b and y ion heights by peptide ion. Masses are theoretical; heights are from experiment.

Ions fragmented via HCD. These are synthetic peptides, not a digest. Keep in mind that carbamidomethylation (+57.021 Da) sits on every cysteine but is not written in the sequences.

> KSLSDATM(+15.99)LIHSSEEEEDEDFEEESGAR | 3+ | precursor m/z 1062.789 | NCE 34
175.119 → 63 "y1"
303.178 → 41 "y3"
390.210 → 100 "y4"

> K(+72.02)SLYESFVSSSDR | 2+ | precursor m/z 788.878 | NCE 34
175.119 → 44 "y1"
288.155 → 51 "b2"
290.146 → 3 "y2"
377.178 → 6 "y3"
399.193 → 3 "y7^2+"
401.239 → 74 "b3"
464.210 → 13 "y4"
551.242 → 46 "y5"
564.303 → 5 "b4"
650.310 → 33 "y6"
693.345 → 2 "b5"
780.377 → 4 "b6"
797.379 → 29 "y7"
884.411 → 87 "y8"
927.446 → 1 "b7"
1013.453 → 87 "y9"
1176.517 → 100 "y10"
1289.601 → 55 "y11"
1376.633 → 39 "y12"

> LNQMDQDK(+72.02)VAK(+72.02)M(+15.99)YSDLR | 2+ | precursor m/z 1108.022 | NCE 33
175.119 → 41 "y1"
228.134 → 31 "b2"
288.203 → 100 "y2"
356.193 → 41 "b3"
403.230 → 14 "y3"
653.325 → 32 "y5"
1000.477 → 26 "y7"
1071.514 → 33 "y8"
1170.582 → 17 "y9"

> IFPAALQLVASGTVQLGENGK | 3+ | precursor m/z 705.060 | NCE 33
147.113 → 70 "y1"
204.134 → 66 "y2"
261.160 → 77 "b2"
318.177 → 42 "y3"
447.220 → 17 "y4"
500.287 → 39 "b5"
504.241 → 100 "y5"
617.325 → 71 "y6"
741.429 → 42 "b7"
745.384 → 60 "y7"
844.452 → 22 "y8"
945.500 → 22 "y9"
953.582 → 24 "b9"
1002.521 → 48 "y10"
1024.619 → 22 "b10"
1089.553 → 28 "y11"
1160.591 → 77 "y12"

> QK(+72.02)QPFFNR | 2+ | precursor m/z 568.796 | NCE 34
175.119 → 77 "y1"
289.162 → 7 "y2"
329.182 → 15 "b2"
340.679 → 3 "y5^2+"
436.230 → 11 "y3"
457.241 → 6 "b3"
583.299 → 9 "y4"
680.352 → 100 "y5"
808.410 → 33 "y6"
1008.526 → 4 "y7"

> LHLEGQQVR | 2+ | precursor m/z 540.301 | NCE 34
175.119 → 9 "y1"
251.150 → 69 "b2"
274.187 → 4 "y2"
364.234 → 14 "b3"
402.246 → 1 "y3"
415.230 → 1 "y7^2+"
483.759 → 41 "y8^2+"
493.277 → 1 "b4"
530.305 → 1 "y4"
550.298 → 1 "b5"
587.326 → 23 "y5"
678.357 → 1 "b6"
716.369 → 49 "y6"
806.416 → 1 "b7"
829.453 → 100 "y7"
905.484 → 1 "b8"
966.512 → 2 "y8"

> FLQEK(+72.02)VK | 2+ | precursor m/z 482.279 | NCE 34
147.113 → 36 "y1"
246.181 → 17 "y2"
261.160 → 17 "b2"
389.218 → 5 "b3"
408.745 → 3 "y6^2+"
446.297 → 35 "y3"
575.340 → 42 "y4"
703.398 → 100 "y5"
816.483 → 34 "y6"

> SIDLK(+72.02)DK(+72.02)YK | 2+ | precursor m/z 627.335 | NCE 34
147.113 → 11 "y1"
201.123 → 45 "b2"
310.176 → 15 "y2"
316.150 → 47 "b3"
429.234 → 12 "b4"
510.292 → 18 "y3"
625.319 → 34 "y4"
744.377 → 7 "b6"
825.435 → 45 "y5"
938.519 → 25 "y6"
1053.546 → 100 "y7"

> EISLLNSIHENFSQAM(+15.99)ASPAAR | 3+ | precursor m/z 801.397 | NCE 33
175.119 → 64 "y1"
243.134 → 47 "b2"
246.156 → 9 "y2"
330.166 → 24 "b3"
414.246 → 83 "y4"
443.250 → 14 "b4"
501.278 → 71 "y5"
572.315 → 100 "y6"
699.357 → 7 "b12^2+"
719.350 → 53 "y7"
766.849 → 37 "y14^2+"
790.388 → 61 "y8"
823.391 → 6 "y15^2+"
866.907 → 10 "y16^2+"
915.938 → 10 "b16^2+"
918.446 → 21 "y9"
923.929 → 26 "y17^2+"
1005.478 → 22 "y10"
1037.013 → 9 "y19^2+"
1080.529 → 29 "y20^2+"
1152.547 → 12 "y11"
1250.638 → 7 "b11"
1266.590 → 20 "y12"
1395.632 → 21 "y13"
1532.691 → 20 "y14"